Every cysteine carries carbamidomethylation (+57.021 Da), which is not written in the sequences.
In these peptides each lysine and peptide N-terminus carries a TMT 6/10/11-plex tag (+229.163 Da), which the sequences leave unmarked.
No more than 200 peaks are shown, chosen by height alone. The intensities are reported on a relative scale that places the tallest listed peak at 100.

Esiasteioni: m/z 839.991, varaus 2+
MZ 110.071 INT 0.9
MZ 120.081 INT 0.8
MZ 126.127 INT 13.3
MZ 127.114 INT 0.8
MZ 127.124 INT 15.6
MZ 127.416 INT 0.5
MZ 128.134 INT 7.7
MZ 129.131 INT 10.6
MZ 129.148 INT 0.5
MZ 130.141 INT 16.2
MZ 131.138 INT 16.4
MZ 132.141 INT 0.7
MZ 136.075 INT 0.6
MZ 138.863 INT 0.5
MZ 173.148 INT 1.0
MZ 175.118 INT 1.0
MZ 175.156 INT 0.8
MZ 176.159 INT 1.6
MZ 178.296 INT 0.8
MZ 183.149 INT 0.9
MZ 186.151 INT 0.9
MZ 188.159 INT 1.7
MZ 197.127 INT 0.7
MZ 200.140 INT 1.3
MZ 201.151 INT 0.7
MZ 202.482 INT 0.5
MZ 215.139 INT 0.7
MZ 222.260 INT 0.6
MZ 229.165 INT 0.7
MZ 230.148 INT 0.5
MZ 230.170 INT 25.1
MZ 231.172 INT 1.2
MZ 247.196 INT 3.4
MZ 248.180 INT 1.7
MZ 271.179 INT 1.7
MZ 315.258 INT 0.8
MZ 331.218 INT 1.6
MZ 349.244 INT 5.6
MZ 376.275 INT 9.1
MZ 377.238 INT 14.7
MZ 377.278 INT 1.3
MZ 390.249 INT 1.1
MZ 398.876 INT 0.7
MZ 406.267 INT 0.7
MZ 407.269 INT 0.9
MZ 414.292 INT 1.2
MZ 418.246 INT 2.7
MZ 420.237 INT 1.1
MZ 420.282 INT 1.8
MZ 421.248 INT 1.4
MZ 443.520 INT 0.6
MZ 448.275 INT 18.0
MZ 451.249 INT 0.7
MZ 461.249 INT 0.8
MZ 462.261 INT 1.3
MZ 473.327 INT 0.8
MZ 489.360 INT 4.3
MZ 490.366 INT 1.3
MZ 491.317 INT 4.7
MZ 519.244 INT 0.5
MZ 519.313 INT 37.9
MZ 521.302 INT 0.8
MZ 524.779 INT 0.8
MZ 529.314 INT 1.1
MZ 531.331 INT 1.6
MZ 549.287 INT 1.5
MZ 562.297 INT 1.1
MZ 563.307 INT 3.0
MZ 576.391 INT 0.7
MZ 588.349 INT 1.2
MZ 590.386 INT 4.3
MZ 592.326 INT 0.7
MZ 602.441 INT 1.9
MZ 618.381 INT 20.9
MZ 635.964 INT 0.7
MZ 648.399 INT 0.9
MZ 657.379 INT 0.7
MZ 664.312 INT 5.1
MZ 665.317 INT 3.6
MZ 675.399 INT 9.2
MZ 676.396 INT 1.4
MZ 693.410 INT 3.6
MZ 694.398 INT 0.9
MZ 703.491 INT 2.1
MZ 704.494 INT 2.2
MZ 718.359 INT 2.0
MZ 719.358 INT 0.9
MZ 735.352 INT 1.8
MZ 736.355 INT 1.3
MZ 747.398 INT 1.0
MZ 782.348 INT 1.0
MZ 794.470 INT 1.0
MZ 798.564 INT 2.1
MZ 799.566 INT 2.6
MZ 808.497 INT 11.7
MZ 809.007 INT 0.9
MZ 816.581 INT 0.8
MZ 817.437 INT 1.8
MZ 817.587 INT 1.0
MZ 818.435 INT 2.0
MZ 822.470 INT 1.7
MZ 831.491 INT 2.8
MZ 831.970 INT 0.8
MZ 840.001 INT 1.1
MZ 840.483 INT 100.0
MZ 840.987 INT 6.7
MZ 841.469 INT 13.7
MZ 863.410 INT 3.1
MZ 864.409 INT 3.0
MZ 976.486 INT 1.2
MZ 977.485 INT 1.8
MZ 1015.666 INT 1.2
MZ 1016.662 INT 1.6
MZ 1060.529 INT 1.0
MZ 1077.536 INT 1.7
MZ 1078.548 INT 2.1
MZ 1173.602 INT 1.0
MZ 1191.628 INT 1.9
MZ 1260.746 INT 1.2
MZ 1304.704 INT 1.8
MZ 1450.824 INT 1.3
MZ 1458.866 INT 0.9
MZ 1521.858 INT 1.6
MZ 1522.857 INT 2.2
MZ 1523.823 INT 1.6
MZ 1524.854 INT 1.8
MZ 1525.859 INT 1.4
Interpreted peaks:
376.275,y1
489.360,y2
602.441,y3
703.491,y4
816.581,y5
1015.666,y7
420.237,b1
549.287,b2
664.312,b3
735.352,b4
863.410,b5
976.486,b6
1077.536,b7
798.564,y5-H2O
1060.529,b7-NH3
1173.602,b8-NH3
831.491,parent-NH3^2+
230.170,cleaved tag
126.127,reporter ion
127.124,reporter ion
128.134,reporter ion
129.131,reporter ion
130.141,reporter ion
131.138,reporter ion
132.141,reporter ion M+1
231.172,cleaved tag M+1
377.278,y1 M+1
490.366,y2 M+1
665.317,b3 M+1
736.355,b4 M+1
864.409,b5 M+1
1078.548,b7 M+1
Interpretation: W(kyn)EDAQITLLK, probability 0.40

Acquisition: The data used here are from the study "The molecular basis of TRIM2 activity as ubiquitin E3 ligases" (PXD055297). Organisms in this study: Homo sapiens and Mus musculus. The proteins had been digested by trypsin. Fragmentation was done with HCD.